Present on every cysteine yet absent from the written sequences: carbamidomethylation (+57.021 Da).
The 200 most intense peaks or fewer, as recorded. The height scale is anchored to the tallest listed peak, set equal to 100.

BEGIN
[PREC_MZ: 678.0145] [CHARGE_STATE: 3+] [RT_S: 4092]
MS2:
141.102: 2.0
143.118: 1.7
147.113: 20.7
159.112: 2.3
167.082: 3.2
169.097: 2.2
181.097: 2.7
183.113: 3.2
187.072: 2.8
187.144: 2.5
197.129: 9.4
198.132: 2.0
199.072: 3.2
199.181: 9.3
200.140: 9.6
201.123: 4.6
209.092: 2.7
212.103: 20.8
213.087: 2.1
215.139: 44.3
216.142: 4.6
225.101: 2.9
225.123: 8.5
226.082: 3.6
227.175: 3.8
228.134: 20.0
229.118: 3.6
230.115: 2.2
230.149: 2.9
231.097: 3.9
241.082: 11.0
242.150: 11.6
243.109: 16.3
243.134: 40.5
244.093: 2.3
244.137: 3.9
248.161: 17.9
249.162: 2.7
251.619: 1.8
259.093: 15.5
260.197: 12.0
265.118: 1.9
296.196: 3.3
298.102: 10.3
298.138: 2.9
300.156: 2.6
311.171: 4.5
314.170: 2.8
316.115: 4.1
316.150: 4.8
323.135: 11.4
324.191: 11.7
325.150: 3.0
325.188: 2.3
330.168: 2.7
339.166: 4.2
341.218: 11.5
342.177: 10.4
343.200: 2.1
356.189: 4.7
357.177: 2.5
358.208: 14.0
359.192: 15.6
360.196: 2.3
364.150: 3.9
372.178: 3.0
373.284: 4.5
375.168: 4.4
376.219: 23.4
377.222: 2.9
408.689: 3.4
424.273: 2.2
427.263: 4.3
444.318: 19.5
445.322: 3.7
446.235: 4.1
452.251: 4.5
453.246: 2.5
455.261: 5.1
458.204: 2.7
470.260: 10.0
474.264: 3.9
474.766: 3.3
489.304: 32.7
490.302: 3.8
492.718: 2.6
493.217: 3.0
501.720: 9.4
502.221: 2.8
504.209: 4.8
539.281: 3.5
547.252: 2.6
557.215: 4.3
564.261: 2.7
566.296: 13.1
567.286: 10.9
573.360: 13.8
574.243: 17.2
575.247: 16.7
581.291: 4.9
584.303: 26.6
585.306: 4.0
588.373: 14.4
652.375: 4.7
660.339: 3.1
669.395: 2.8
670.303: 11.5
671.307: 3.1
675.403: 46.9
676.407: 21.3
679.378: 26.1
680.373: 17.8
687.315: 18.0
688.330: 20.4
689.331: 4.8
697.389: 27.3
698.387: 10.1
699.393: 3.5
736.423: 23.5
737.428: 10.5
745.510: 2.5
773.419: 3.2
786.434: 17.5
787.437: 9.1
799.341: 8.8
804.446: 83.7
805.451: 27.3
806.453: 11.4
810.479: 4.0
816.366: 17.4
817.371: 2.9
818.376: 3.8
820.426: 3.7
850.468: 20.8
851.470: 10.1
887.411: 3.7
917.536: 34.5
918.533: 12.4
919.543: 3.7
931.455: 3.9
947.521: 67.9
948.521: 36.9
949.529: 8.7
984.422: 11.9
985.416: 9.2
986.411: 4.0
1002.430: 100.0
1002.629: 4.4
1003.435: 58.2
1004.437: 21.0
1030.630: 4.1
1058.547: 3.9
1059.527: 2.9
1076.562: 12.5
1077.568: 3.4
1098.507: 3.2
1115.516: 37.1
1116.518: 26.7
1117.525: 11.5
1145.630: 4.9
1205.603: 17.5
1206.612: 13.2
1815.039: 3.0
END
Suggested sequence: QRCELEADLIESVLQTK - 90%
Modified residues: only the fixed ones
Molecular formula: C85H146N24O31S
Explained intensity: 56%
Ions assigned:
  147.113 y1
  187.072 int. AD
  199.181 int. LI-CO
  201.123 int. DL-CO
  212.103 int. QT-H2O
  215.139 int. EL-CO
  216.142 int. EL-CO isotope
  225.123 int. EL-H2O
  227.175 int. LI
  229.118 int. DL
  230.115 int. QT
  230.149 y2-H2O
  242.150 int. LQ
  243.134 int. EL
  244.137 int. EL isotope
  248.161 y2
  249.162 y2 isotope
  298.102 int. EAD-H2O
  298.138 int. ESV-H2O
  300.156 int. ADL
  314.170 int. LEA
  316.115 int. EAD
  316.150 int. ESV
  325.188 int. LQT-H2O
  330.168 int. IES
  341.218 int. VLQ
  343.200 int. LQT
  358.208 y3-H2O
  359.192 y3-NH3
  360.196 y3-NH3 isotope
  372.178 int. ELE
  376.219 y3
  377.222 y3 isotope
  408.689 b6++
  489.304 y4
  490.302 y4 isotope
  492.718 b8-H2O++
  493.217 b8-H2O++ isotope
  501.720 b8++
  502.221 b8++ isotope
  557.215 b4-NH3
  574.243 b4
  588.373 y5
  670.303 b5-NH3
  671.307 b5-NH3 isotope
  675.403 y6
  676.407 y6 isotope
  786.434 y7-H2O
  787.437 y7-H2O isotope
  799.341 b6-NH3
  804.446 y7
  805.451 y7 isotope
  806.453 y7 2nd isotope
  816.366 b6
  817.371 b6 isotope
  887.411 b7
  917.536 y8
  918.533 y8 isotope
  919.543 y8 2nd isotope
  984.422 b8-H2O
  985.416 b8-H2O isotope
  1002.430 b8
  1003.435 b8 isotope
  1004.437 b8 2nd isotope
  1115.516 b9
  1116.518 b9 isotope
  1117.525 b9 2nd isotope
  1145.630 y10

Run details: Proteolysis was carried out with trypsin.